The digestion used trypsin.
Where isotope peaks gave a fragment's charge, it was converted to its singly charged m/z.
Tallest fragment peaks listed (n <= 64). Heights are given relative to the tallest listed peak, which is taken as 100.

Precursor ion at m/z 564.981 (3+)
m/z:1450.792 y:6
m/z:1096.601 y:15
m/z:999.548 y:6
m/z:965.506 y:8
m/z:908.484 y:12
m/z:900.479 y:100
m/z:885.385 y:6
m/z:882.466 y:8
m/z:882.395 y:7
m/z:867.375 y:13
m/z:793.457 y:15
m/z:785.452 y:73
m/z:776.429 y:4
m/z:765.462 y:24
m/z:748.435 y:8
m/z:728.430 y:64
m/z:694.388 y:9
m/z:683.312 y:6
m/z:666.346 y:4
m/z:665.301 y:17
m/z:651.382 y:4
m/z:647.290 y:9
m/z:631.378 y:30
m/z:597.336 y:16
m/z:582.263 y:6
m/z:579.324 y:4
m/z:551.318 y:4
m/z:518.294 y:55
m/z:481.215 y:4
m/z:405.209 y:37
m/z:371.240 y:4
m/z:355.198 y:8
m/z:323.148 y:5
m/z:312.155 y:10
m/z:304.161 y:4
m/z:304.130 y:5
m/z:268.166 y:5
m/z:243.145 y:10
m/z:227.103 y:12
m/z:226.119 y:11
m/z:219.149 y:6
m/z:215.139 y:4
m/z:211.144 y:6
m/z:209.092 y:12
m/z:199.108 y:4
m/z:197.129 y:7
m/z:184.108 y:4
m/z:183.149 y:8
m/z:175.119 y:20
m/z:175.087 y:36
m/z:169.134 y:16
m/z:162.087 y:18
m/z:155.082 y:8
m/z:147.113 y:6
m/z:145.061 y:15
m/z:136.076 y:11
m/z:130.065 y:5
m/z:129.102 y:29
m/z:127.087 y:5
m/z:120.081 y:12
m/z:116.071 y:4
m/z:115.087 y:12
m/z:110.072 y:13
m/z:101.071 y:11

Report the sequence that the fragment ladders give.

The precursor m/z of 564.981 at charge 3+ translates to a neutral mass of 1691.921 Da.

y ions in order from the C-terminus, measured from water plus a proton (19.018):
y1 175.119: +156.101 = R
y2 304.161: +129.042 = E
y3 405.209: +101.048 = T
y4 518.294: +113.085 = L/I
y5 631.378: +113.084 = L/I
y6 728.430: +97.052 = P
y7 785.452: +57.022 = G
y8 900.479: +115.027 = D
y9 999.548: +99.069 = V
y10 1096.601: +97.053 = P
y? 1450.792: +354.191 = an unassigned stretch
How far from the last y ion to MH+? 242.14 = possibly E + L/I, or K + N (order not shown)

For the b series, read from the N-terminus and start from a proton (1.007):
b2 243.145: +242.138 = possibly E + L/I, or K + N (order not shown)
b3 371.240: +128.095 = K
b5 597.336: +226.096 = possibly E + P (order not shown)
b6 694.388: +97.052 = P
b7 793.457: +99.069 = V
b8 908.484: +115.027 = D
b9 965.506: +57.022 = G

Putting the steps together: <gap 242.138>K<gap 226.096>PVDGPLLTER. This is not a full sequence. L = Leu or Ile.

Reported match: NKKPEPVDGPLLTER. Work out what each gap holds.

Gap 242.138 -> NK (242.138)
Gap 226.096 -> PE (226.095)
Whole peptide: calculated 1691.921 Da, measured 1691.921.

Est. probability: 0.99
Ions assigned: 127.087: internal GP-CO, 155.082: internal GP, 169.134: internal PV-CO, 175.119: y1, 183.149: internal PL-CO, 197.129: internal PV, 199.108: internal PE-CO, 209.092: internal PE-H2O, 211.144: internal PL, 215.139: internal LT, 226.119: b2-NH3, 227.103: internal PE, 243.145: b2, 268.166: internal GPL, 304.161: y2, 312.155: internal PVD, 355.198: internal KPE, 371.240: b3, 405.209: y3, 518.294: y4, 579.324: b5-H2O, 597.336: b5, 631.378: y5, 694.388: b6, 728.430: y6, 765.462: a7, 776.429: b7-NH3, 785.452: y7, 793.457: b7, 882.466: y8-H2O, 900.479: y8, 908.484: b8, 965.506: b9, 999.548: y9, 1096.601: y10, 1450.792: y13